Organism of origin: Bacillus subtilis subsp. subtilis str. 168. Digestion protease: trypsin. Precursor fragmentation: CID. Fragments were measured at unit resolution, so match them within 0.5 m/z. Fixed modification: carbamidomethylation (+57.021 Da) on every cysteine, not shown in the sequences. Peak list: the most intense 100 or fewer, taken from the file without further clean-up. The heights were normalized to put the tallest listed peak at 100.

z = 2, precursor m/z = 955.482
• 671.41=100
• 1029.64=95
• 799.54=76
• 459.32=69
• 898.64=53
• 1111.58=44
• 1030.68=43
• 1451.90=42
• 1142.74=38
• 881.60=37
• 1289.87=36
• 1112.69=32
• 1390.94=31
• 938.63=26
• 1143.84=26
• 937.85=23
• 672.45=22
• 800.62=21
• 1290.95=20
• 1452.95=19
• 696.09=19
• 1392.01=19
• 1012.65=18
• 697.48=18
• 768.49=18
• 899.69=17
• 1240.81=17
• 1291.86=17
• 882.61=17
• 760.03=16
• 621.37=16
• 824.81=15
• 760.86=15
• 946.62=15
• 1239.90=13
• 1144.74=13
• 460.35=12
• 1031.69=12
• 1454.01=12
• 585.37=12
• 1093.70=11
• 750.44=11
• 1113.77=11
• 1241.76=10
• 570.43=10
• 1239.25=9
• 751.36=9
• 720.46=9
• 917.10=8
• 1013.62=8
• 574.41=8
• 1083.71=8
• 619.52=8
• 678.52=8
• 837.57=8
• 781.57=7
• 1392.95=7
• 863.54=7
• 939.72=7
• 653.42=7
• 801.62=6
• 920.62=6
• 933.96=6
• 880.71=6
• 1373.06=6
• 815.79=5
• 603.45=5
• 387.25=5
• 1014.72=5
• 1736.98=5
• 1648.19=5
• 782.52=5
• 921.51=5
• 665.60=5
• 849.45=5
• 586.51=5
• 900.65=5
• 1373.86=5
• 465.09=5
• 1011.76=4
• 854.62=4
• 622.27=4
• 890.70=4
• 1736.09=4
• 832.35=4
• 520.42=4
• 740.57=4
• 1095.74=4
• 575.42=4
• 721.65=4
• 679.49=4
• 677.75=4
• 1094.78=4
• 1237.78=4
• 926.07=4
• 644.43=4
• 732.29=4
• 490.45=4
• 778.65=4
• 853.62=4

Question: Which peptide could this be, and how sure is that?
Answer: MMEKTFIMVKPDGVQR (prob. 99%)

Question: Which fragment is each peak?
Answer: 459.32 -> y4 | 574.41 -> y5 | 671.41 -> y6 | 799.54 -> y7 | 898.64 -> y8 | 1029.64 -> y9 | 1142.74 -> y10 | 1289.87 -> y11 | 1390.94 -> y12 | 696.09 -> y12++ | 760.03 -> y13++ | 1648.19 -> y14 | 824.81 -> y14++ | 520.42 -> b4 | 621.37 -> b5 | 768.49 -> b6 | 881.60 -> b7 | 1012.65 -> b8 | 1111.58 -> b9 | 1239.90 -> b10 | 1451.90 -> b12 | 1736.09 -> b15 | 653.42 -> y6-H2O | 781.57 -> y7-H2O | 880.71 -> y8-H2O | 1011.76 -> y9-H2O | 603.45 -> b5-H2O | 750.44 -> b6-H2O | 863.54 -> b7-H2O | 1093.70 -> b9-H2O | 740.57 -> a6 | 853.62 -> a7 | 1083.71 -> a9 | 946.62 -> p-H2O++ | 460.35 -> y4 iso1 | 575.42 -> y5 iso1 | 622.27 -> b5 iso1 | 672.45 -> y6 iso1 | 800.62 -> y7 iso1 | 882.61 -> b7 iso1 | 899.69 -> y8 iso1 | 1013.62 -> b8 iso1 | 1030.68 -> y9 iso1 | 1112.69 -> b9 iso1 | 1143.84 -> y10 iso1 | 1290.95 -> y11 iso1 | 1392.01 -> y12 iso1 | 1452.95 -> b12 iso1 | 1736.98 -> b15 iso1